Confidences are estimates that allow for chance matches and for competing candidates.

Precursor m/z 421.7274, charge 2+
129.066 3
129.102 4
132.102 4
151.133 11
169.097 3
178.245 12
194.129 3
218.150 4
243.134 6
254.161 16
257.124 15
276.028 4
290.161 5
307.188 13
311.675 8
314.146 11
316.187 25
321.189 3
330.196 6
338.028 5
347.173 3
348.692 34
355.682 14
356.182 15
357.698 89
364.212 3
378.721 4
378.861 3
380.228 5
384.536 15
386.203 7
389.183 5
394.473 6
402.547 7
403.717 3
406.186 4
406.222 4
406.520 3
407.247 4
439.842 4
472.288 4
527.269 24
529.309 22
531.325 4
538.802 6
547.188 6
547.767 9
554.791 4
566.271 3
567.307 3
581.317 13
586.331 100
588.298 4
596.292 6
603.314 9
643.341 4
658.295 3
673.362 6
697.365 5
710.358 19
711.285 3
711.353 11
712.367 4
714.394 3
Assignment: GAQGGRPSL (almost certain, 99%)
PTMs: none
Calculated monoisotopic mass: 841.4406 Da
Precursor error: -0.4 ppm
Identified fragments: b2 = 129.07, y1 = 132.10, int(RP) = 254.16, b3 = 257.12, b4 = 314.15, y3 = 316.19, b8-H2O++ = 347.17, y7-H2O++ = 348.69, b8++ = 356.18, y7++ = 357.70, y4 = 472.29, b6 = 527.27, y5 = 529.31, y6 = 586.33, y7-NH3 = 697.37, b8 = 711.35, y7 = 714.39

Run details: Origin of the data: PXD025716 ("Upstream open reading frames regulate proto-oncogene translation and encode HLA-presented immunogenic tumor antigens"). Organism of origin: Homo sapiens. The sample: material: CD34-enriched hematopoietic progenitor cells from mobilized blood; clinical group: benign (no hematological malignancy); extract: HLA class I peptides (W6/32 immunoaffinity); method: nano-LC-MS/MS, Orbitrap Fusion Lumos, CID, positive. These peptides were analyzed without prior protease digestion. Fragmentation was done with CID.